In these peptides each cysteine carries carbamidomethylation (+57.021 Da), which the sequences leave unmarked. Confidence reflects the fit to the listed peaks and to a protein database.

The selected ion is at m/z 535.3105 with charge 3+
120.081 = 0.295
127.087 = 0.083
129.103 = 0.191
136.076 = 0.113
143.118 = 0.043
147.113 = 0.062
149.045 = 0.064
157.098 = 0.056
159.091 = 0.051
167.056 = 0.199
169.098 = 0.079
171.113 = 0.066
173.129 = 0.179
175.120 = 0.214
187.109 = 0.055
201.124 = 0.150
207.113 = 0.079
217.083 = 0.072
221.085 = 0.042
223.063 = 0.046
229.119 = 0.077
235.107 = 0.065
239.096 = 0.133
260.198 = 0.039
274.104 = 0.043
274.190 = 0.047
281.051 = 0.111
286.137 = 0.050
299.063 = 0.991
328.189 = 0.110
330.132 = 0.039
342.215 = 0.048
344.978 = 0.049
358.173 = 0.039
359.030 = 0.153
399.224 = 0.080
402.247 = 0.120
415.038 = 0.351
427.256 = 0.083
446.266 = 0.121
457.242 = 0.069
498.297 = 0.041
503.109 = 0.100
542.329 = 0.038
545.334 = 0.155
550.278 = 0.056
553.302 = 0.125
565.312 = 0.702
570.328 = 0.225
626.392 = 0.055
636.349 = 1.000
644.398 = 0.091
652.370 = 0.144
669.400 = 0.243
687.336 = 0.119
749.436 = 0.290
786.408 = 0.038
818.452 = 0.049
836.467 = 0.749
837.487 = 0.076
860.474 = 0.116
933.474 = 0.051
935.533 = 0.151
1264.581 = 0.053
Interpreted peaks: y1 175.120, y2 274.190, y3 402.247, y4 565.312, y5 636.349, y6 749.436, y7 836.467, y8 935.533, b2 171.113, b3 342.215, b4 457.242, b5 570.328, b6 669.400, y7-H2O 818.452, b5-NH3 553.302, b6-NH3 652.370, b8-H2O 837.487, a2 143.118, a5 542.329, VS-H2O internal 169.098, SL-CO internal 173.129, VS internal 187.109, SL internal 201.124, AY-CO internal 207.113, DL internal 229.119, AY internal 235.107, DLV internal 328.189, AK[Carbamyl]D internal 358.173, DLVV internal 427.256, Y immonium 136.076
Top candidate: VAK[Carbamyl]DLVVSLAYQVR
Match confidence: strong, 90%
Modified residues: carbamylation on K3
Theoretical neutral mass: 1602.9093 Da
Backbone bonds with an ion: 12 of 13
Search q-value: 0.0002
Order not shown by the fragments: V1-A2

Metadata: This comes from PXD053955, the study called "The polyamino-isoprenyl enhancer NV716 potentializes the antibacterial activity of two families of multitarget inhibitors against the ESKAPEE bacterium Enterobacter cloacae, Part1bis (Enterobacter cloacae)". Sampled organism(s): Enterobacter cloacae. The sample: strain: ATCC 23355; material: cell lysate; extract: streptavidin enrichment of click-labelled proteins. Digestion: trypsin. Instrument of acquisition: Q Exactive Plus. Fragments with a clear isotope pattern were recalculated as singly charged ions.